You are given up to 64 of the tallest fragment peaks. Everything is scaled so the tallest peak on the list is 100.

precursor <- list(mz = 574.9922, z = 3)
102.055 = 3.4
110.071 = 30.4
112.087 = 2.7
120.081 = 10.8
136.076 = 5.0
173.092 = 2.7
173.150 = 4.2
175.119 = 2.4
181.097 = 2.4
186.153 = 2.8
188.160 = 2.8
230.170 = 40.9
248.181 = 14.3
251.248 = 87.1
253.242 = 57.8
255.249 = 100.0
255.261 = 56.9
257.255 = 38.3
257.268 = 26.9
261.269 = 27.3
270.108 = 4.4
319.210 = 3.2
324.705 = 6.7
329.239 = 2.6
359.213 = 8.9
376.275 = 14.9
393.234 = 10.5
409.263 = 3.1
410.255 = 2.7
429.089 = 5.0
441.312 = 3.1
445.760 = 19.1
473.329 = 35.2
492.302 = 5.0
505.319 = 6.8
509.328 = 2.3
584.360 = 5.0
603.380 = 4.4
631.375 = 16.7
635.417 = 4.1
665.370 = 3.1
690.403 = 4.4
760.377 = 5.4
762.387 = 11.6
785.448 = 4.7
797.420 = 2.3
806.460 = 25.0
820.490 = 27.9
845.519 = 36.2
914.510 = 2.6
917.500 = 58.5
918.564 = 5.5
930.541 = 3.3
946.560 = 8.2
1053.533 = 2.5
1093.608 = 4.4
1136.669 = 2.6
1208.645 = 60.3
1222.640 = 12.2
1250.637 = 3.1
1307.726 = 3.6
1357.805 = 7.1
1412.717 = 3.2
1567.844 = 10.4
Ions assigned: 376.275: y1 +K(+229.16); 473.329: y2 +P; 806.460: y5 +GFE; 393.234: b1 +(+229.16)-Y; 492.302: b2 +V; 324.705: b3++ +R; 917.500: b6 +PGN(+0.98); 1250.637: b9 +GFE; 584.360: y3-H2O; 631.375: b3-NH3; 785.448: b5-NH3; 1222.640: a9; 270.108: internal-PGN(+0.98); 410.255: internal-VRPG; 102.055: Imm-E; 112.087: Imm-R-NH3; 120.081: Imm-F; 136.076: Imm-Y; 230.170: intact tag
Proposed peptides:
1. (+229.16)-YVRPGN(+0.98)GFEPK(+229.16) (0.98)
Formula: C74[13C]8H125N17[15N]2O21; Calculated mass: 1721.9507 Da; Error: +2.4 ppm; Protein: Glutathione peroxidase (A0A3Q2C6F1); Location: 82-92; Neutral mass: 1721.955 Da; Residues whose order the peaks leave open: P4-N6, G7-E9

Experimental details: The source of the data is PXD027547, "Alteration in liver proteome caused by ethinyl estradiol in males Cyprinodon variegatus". The sample was prepared from Cyprinodon variegatus. Conditions of this sample: run type: fraction series; material: liver; sex: male; TMT mix: 5 ethinyl estradiol 100 ng/L pools and 5 solvent control (DMSO) pools; time: 7 days exposure. The peptides result from digestion with trypsin. Note that the instrument was LTQ Orbitrap Elite.